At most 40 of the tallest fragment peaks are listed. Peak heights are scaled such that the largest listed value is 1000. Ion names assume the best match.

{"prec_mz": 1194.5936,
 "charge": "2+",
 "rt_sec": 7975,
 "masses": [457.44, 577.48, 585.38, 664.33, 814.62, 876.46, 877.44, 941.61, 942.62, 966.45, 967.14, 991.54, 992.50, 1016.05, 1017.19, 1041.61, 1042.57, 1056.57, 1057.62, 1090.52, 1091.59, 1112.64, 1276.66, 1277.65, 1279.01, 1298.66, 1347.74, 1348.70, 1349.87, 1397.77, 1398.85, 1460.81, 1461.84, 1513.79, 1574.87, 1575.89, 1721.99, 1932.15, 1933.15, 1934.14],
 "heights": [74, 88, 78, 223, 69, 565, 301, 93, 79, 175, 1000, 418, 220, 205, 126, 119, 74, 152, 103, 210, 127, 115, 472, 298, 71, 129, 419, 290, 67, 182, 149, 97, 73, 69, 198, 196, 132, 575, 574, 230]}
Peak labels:
b4 457.44
y5 577.48
y6 664.33
b7 814.62
y8 876.46
y8 iso1 877.44
y17^2 966.45
y9 991.54
y9 iso1 992.50
y18^2 1016.05
b9 1041.61
b9 iso1 1042.57
y10 1090.52
y10 iso1 1091.59
b10 1112.64
y11 1276.66
y11 iso1 1277.65
b11 1298.66
y12 1347.74
y12 iso1 1348.70
b12 1397.77
b12 iso1 1398.85
y13 1460.81
y13 iso1 1461.84
y14 1574.87
y14 iso1 1575.89
y15 1721.99
y17 1932.15
y17 iso1 1933.15
Assignment: DEIVPLFNIAWVDPDSPEKGF - 99%
Calculated monoisotopic mass: 2387.1685 Da | Matched intensity: 77% | From protein: Acetyl-CoA carboxylase (cut6, P78820) | Measured neutral mass: 2387.173 Da | Residues the ladder does not order: D1-I3, P5-L6, P14-D15, P17-F21

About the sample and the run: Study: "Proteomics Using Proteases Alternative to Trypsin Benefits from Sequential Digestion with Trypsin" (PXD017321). Organism of origin: Schizosaccharomyces pombe OY26. Recorded for this sample: strain: oy26; material: whole cell lysate; extract: in-gel digest with AspN. The enzyme used for digestion was Asp-N. The fragmentation method was CID, and the measurements were made on LTQ Orbitrap Elite. Fragment masses are of low resolution, good to about 0.5 m/z.